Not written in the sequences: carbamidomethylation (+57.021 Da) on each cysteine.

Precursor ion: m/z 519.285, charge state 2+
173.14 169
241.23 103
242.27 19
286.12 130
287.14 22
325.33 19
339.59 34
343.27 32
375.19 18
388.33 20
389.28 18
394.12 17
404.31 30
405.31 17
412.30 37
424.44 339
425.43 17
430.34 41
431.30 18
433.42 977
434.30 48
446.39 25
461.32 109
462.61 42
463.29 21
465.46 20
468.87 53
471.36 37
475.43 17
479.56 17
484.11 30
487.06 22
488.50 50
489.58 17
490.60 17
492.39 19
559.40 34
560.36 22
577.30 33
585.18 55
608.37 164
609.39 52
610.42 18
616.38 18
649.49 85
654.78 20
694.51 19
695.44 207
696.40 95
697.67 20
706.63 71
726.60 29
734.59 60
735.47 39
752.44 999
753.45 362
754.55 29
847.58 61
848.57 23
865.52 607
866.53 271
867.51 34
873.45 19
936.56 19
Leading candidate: TAIGSFGGSLK (confident)
PTMs: none | Chemical formula: C46H76N12O15 | Bond coverage: 7 of 10 | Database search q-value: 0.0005 | Observed mass: 1036.555 Da | Order not shown by the fragments: G8-K11
Fragment assignments:
173.14	b2
286.12	b3
343.27	b4
404.31	y4
412.30	b5-18
424.44	y9-18(2+)
430.34	b5
433.42	y9(2+)
461.32	y5
468.87	y10(2+)
559.40	b6-18
577.30	b6
608.37	y6
609.39	y6 M+1
695.44	y7
696.40	y7 M+1
752.44	y8
753.45	y8 M+1
847.58	y9-18
865.52	y9
866.53	y9 M+1

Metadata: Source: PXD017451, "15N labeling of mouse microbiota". Sample details: organism: Mus musculus gut microbiota; material: stool; treatment: 15N-labelled diet; mixture: labelled sample plus unlabelled day 0 reference. Proteolysis was carried out with trypsin. Instrument: LTQ Orbitrap Elite; fragmentation: CID. Fragment m/z values are accurate only to about 0.5.